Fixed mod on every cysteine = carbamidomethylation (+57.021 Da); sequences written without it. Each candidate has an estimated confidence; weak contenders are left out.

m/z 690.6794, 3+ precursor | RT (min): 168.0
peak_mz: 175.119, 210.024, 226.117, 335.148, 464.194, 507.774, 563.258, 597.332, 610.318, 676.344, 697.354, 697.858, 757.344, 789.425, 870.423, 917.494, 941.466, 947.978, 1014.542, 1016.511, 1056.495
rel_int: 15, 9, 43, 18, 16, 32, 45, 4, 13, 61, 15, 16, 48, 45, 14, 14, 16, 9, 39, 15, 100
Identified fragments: {"175.119": "y1 +R", "335.148": "y2 +C", "464.194": "y3 +E", "563.258": "y4 +V", "676.344": "y5 +L", "789.425": "y6 +L", "917.494": "y7 +Q", "1014.542": "y8 +P", "507.774": "y8 2+", "757.344": "b7", "870.423": "b8 +L", "941.466": "b9 +A", "1056.495": "b10 +D", "697.858": "b13 2+ +PQL", "226.117": "int PQ"}
Peptide matches:
  DRLGEADLADPQLLVECR (confident, 99%)
Monoisotopic mass: 2069.0212 Da | Error: -2.3 ppm | Matched intensity: 89% | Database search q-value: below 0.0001 | Source protein: N-succinylarginine dihydrolase (astB, Q88EI5) | Protein positions: 410-427 | Species: Pseudomonas putida | Residues the ladder does not order: D1-D7

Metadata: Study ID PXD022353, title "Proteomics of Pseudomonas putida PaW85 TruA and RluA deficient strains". Material from Pseudomonas putida KT2440 was analysed. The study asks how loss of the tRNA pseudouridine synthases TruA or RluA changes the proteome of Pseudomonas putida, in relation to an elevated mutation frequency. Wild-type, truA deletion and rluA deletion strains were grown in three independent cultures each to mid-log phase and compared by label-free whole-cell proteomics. Sample details: strain: PaW85 (KT2440 isogenic); material: whole cells; genotype: rluA deletion; medium: M9 glucose + casamino acids; time: mid-log phase. The peptides come from proteins digested with trypsin. These spectra were measured on LTQ Orbitrap XL.